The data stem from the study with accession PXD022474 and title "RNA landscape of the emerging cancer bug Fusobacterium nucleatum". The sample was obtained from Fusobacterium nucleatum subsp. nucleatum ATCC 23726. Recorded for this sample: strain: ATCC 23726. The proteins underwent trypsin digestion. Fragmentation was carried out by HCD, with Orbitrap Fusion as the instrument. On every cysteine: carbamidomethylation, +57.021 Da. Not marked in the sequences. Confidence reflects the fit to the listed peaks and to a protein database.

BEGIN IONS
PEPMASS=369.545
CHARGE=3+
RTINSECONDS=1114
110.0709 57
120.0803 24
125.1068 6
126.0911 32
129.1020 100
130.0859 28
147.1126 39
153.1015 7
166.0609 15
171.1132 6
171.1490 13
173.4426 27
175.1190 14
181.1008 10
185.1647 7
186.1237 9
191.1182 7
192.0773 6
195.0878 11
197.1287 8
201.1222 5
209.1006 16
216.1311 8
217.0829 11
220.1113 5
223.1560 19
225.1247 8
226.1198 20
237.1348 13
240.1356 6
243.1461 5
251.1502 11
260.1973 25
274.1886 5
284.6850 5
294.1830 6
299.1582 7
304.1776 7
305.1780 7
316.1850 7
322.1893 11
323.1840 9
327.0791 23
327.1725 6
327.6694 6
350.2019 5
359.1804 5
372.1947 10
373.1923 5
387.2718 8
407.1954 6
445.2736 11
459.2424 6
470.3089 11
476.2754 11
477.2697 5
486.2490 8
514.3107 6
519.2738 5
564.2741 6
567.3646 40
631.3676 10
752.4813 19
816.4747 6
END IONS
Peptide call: [Acetyl]-KAFNKTDLK
ID confidence: 0.85
Competing matches: other (confidence 0.15)
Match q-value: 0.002
Neutral mass: 1105.613 Da
Order not shown by the fragments: A2-K5, T6-D7
Annotated peaks: 120.08 F immonium, 129.10 y1-H2O, 130.09 y1-NH3, 147.11 y1, 171.11 b1, 225.12 b2-NH3, 260.20 y2, 316.19 b5^2, 372.19 b3-NH3, 459.24 y4-NH3, 476.28 y4, 631.37 b5